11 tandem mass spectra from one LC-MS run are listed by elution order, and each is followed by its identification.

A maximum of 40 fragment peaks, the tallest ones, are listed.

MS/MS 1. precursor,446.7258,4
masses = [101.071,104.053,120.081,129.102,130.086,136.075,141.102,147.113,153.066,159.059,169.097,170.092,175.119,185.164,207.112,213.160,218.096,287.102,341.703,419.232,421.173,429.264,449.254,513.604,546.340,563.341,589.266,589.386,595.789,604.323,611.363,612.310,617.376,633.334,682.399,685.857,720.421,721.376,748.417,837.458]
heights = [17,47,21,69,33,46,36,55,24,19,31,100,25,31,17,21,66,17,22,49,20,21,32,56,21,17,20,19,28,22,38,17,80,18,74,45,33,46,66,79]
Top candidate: NMPAYEQLPKEHQAK
How sure: confident
Fragment ions: 101.07 (immonium Q); 104.05 (immonium M); 129.10 (y1-H2O+); 130.09 (y1-NH3+); 136.08 (immonium Y); 147.11 (y1+); 218.10 (a2+); 419.23 (y7++); 421.17 (internal-YEQ); 513.60 (y13+++); 589.27 (internal-PAYEQ); 604.32 (y10++); 612.31 (y5+); 685.86 (y11++); 721.38 (y12++); 837.46 (y7+)

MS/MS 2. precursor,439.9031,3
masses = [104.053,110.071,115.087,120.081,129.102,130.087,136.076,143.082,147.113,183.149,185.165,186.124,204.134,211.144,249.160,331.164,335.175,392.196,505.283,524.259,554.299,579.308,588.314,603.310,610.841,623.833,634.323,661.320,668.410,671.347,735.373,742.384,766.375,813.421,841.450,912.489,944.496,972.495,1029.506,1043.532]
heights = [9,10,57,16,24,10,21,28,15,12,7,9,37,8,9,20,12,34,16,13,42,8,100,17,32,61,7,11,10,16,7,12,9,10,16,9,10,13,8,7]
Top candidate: AAGNRLTEIGMGK
How sure: confident
Fragment ions: 104.05 (immonium M); 115.09 (a2+); 129.10 (y1-H2O+); 130.09 (y1-NH3+); 143.08 (b2+); 147.11 (y1+); 186.12 (y2-H2O+); 204.13 (y2+); 335.18 (y3+); 392.20 (y4+); 505.28 (y5+); 579.31 (y11-H2O++); 588.31 (y11++); 623.83 (y12++); 634.32 (y6+); 735.37 (y7+); 813.42 (b8+)

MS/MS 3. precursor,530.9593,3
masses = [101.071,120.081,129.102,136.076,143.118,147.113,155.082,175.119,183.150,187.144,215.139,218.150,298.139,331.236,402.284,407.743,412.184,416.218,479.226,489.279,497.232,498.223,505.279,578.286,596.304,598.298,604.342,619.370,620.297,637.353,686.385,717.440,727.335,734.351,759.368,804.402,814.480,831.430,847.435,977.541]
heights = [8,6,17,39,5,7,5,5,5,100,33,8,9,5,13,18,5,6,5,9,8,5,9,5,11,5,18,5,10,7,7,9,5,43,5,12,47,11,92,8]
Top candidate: QAVDTVYPLSDVRK
How sure: fairly confident
Fragment ions: 101.07 (a1+); 129.10 (y1-H2O+); 136.08 (immonium Y); 147.11 (y1+); 402.28 (y3+); 407.74 (y7++); 489.28 (y8++); 497.23 (b5-H2O+); 498.22 (b5-NH3+); 596.30 (b6-H2O+); 604.34 (y5+); 759.37 (b7-H2O+); 814.48 (y7+); 977.54 (y8+)

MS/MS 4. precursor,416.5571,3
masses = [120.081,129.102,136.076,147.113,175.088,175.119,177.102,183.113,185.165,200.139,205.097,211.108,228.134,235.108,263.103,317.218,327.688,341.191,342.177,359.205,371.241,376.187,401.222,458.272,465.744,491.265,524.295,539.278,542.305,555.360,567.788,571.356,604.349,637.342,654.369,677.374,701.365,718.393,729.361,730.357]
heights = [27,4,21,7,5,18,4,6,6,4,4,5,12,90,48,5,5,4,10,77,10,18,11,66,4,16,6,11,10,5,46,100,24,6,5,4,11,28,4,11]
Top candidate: IGFEFPPRER
How sure: fairly confident
Fragment ions: 120.08 (immonium F); 175.12 (y1+); 327.69 (y5++); 401.22 (y6++); 465.74 (y7++); 539.28 (y8++); 567.79 (y9++); 637.34 (y5-NH3+); 654.37 (y5+)
Another precursor seems to contribute: DFLVPSR [z=2] - 263.10 (b2+); 359.21 (y3+); 376.19 (b3+); 458.27 (y4+); 571.36 (y5+)

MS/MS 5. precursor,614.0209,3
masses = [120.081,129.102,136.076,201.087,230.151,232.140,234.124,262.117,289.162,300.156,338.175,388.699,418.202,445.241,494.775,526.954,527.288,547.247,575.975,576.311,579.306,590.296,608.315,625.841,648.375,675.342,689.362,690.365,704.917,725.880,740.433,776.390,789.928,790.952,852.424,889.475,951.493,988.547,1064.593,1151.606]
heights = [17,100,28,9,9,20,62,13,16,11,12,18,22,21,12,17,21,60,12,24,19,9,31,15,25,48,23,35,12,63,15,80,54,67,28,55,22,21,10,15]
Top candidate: MKTALPTIGIRPTIDGR
How sure: fairly confident
Fragment ions: 232.14 (y2+); 648.38 (y12++); 704.92 (y13++); 740.43 (y14++); 790.95 (y15++)
Another precursor seems to contribute: NFKAEVYVLTKEEGGR [z=3] - 262.12 (b2+); 289.16 (y3+); 418.20 (y4+); 547.25 (y5+); 590.30 (b5+); 675.34 (y6+); 689.36 (b6+); 776.39 (y7+); 852.42 (b7+); 889.48 (y8+); 951.49 (b8+); 1151.61 (y10+)

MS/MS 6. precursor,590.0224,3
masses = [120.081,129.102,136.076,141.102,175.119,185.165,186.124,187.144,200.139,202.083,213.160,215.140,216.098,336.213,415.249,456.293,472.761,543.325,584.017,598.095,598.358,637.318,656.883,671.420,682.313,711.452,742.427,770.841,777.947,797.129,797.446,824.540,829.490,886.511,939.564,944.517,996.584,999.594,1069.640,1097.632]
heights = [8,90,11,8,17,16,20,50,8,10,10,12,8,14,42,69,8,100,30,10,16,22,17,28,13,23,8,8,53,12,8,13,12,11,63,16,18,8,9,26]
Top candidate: TNIRLLLDGTKSPIAR
How sure: confident
Fragment ions: 175.12 (y1+); 216.10 (b2+); 336.21 (y6++); 415.25 (y8++); 456.29 (y4+); 472.76 (y9++); 543.33 (y5+); 584.02 (prec-H2O+++); 656.88 (b12++); 671.42 (y6+); 711.45 (b6+); 824.54 (b7+); 829.49 (y8+); 939.56 (b8+); 944.52 (y9+); 996.58 (b9+); 1069.64 (a10+); 1097.63 (b10+)

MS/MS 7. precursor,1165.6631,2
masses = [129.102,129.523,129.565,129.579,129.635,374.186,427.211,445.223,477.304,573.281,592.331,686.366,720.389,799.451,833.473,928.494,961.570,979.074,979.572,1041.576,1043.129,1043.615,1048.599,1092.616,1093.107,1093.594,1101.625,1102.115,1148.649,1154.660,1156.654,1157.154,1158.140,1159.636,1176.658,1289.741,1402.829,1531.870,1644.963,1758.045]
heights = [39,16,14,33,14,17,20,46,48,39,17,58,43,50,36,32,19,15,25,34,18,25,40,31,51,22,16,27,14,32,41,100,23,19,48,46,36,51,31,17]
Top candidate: MNKAQLIELIQSKLGADTTKK
How sure: confident
Fragment ions: 129.10 (y1-H2O+); 374.19 (b3+); 427.21 (b4-H2O+); 445.22 (b4+); 477.30 (y4+); 573.28 (b5+); 592.33 (y5+); 686.37 (b6+); 720.39 (y7+); 799.45 (b7+); 833.47 (y8+); 928.49 (b8+); 961.57 (y9+); 979.07 (y18++); 979.57 (y18++ M+1); 1041.58 (b9+); 1048.60 (y10+); 1092.62 (b20++); 1154.66 (b10+); 1156.65 (prec-H2O++); 1157.15 (prec-NH3++); 1159.64 (y11-NH3+); 1176.66 (y11+); 1289.74 (y12+); 1402.83 (y13+); 1531.87 (y14+); 1644.96 (y15+); 1758.05 (y16+)

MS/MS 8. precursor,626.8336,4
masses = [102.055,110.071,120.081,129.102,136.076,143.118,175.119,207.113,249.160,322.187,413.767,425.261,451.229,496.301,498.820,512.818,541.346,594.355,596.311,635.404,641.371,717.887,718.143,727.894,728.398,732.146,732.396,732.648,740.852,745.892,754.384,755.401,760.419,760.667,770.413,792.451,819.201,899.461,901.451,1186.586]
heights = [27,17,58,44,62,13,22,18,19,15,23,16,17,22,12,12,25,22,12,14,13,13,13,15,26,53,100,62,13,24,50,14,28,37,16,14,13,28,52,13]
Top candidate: SLRKAQAVGLYMDGLFEEAHLR
How sure: fairly confident
Fragment ions: 102.06 (immonium E); 110.07 (immonium H); 120.08 (immonium F); 136.08 (immonium Y); 175.12 (y1+); 322.19 (internal-AHL); 425.26 (y3+); 451.23 (y7++); 496.30 (y4+); 512.82 (b10++); 594.36 (b11++); 740.85 (y12++); 745.89 (b14++); 754.38 (y6+); 901.45 (y7+); 1186.59 (y10+)

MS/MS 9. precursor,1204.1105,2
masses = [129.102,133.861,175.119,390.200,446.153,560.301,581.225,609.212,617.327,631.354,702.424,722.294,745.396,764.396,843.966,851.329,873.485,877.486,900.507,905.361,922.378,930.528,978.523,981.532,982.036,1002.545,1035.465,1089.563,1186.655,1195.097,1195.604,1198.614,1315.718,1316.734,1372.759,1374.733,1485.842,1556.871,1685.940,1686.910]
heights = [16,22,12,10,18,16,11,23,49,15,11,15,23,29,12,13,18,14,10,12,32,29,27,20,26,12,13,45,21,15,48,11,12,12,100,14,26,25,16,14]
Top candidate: SNEDYLEAIGLLSEKNGTAQVR
How sure: confident
Fragment ions: 175.12 (y1+); 446.15 (b4+); 609.21 (b5+); 631.35 (y6+); 722.29 (b6+); 745.40 (y7+); 851.33 (b7+); 873.49 (y8+); 905.36 (b8-NH3+); 922.38 (b8+); 981.53 (y18++); 982.04 (y18++ M+1); 1002.55 (y9+); 1035.47 (b9+); 1089.56 (y10+); 1195.10 (prec-H2O++); 1195.60 (prec-NH3++); 1315.72 (y12+); 1372.76 (y13+); 1485.84 (y14+); 1556.87 (y15+); 1685.94 (y16+)

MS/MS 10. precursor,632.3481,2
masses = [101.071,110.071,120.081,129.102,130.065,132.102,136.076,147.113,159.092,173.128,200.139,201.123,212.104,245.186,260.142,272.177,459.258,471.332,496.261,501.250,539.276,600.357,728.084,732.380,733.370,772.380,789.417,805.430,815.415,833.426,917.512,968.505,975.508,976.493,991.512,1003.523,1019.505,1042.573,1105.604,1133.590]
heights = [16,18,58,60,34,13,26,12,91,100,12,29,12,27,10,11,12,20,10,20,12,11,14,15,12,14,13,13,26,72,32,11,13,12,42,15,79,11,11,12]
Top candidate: NLRQYGTWLI
How sure: fairly confident
Fragment ions: 101.07 (immonium Q); 132.10 (y1+); 136.08 (immonium Y); 159.09 (immonium W); 200.14 (a2+); 245.19 (y2+); 501.25 (b8-H2O++); 732.38 (b6+); 805.43 (a7+); 815.42 (b7-H2O+); 833.43 (b7+); 991.51 (a8+); 1019.51 (b8+)

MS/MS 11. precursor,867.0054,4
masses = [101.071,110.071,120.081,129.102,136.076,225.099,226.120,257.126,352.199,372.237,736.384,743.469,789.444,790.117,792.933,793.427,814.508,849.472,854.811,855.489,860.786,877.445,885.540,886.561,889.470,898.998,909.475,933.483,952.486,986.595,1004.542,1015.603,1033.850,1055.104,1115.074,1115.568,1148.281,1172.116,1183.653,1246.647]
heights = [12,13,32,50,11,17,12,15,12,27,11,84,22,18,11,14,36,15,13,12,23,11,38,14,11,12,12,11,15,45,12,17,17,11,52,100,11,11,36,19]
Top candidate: GSDFEKKVIAGNPQLLVKLAAADITAAPTVLSVK
How sure: fairly confident
Fragment ions: 101.07 (immonium Q); 120.08 (immonium F); 129.10 (y1-H2O+); 226.12 (internal-PQ); 372.24 (y7++); 736.38 (b14++); 743.47 (y7+); 789.44 (b23+++); 792.93 (b15++); 814.51 (y8+); 849.47 (b16++); 885.54 (y9+); 899.00 (b17++); 986.60 (y10+); 1004.54 (b9+); 1055.10 (b20++); 1115.57 (b11-NH3+); 1183.65 (b23++); 1246.65 (b12+)

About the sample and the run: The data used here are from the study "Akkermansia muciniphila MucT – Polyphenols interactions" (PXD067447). Species of origin: Akkermansia muciniphila ATCC BAA-835. Sample conditions: strain: MucT (ATCC BAA-835); material: cells; medium: basal medium; treatment: vehicle control; time: 21 h. The protein sample was treated with trypsin for digestion. Precursors were fragmented using HCD; instrument: Orbitrap Exploris 480.